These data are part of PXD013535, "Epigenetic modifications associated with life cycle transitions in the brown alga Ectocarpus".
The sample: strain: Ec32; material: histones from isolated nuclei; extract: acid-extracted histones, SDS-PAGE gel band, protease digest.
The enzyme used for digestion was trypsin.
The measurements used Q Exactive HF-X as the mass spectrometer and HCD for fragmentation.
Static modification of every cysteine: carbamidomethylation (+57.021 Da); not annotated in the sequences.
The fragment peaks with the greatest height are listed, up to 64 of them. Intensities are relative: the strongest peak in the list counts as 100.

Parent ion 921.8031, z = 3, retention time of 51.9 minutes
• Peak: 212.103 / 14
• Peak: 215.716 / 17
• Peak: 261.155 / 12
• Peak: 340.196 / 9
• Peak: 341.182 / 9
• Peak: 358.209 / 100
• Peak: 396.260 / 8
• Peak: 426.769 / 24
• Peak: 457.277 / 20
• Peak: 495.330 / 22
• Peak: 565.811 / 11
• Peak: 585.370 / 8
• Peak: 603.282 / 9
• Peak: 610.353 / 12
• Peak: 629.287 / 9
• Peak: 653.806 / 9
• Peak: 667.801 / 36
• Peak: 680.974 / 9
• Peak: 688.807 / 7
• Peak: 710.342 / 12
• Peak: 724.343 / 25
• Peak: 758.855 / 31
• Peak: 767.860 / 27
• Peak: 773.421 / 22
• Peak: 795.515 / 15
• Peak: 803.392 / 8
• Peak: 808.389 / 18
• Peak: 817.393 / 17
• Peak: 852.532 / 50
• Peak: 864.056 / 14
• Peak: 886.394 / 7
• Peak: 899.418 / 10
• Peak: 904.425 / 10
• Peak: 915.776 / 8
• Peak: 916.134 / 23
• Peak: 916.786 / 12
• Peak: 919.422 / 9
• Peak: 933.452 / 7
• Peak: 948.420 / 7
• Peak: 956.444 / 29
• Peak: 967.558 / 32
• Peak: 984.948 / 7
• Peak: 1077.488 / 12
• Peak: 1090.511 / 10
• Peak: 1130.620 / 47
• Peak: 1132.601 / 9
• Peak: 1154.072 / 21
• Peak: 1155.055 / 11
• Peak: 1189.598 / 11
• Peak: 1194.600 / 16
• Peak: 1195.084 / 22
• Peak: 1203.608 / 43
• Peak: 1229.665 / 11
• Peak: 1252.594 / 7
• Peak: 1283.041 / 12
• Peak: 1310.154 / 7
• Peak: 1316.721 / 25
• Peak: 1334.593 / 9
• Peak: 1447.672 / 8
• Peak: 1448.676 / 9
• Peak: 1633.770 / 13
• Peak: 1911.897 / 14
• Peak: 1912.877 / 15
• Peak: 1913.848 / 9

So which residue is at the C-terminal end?
Residue: lysine (K).

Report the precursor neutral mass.
First m/z − 1.00728, then × 3: 2762.387 Da.

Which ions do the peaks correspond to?
261.155 y2 +NK
358.209 y3 +P
457.277 y4 +V
585.370 y5 +K
795.515 y7 +PL
852.532 y8 +G
426.769 y8++
967.558 y9 +D
1130.620 y10 +Y
565.811 y10++
1316.721 y12 +SV
629.287 b6
1077.488 b9 +RYE
603.282 b10++ +Q
1334.593 b11 +E
667.801 b11++
1447.672 b12 +L
724.343 b12++
767.860 b13++ +S
1633.770 b14 +V
817.393 b14++
1911.897 b16 +YD
956.444 b16++
984.948 b17++ +G
1154.072 b20++ +PLK
1203.608 b21++ +V
340.196 y3-H2O
341.182 y3-NH3
758.855 b13-H2O++
808.389 b14-H2O++
1194.600 b21-H2O++
1195.084 b21-NH3++
916.134 p-NH3+++
212.103 PN internal
396.260 GPLK internal
1448.676 b12 isotope

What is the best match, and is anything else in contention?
{"AAQDKDRYEQELSVYDGPLKVPNK": "99%"}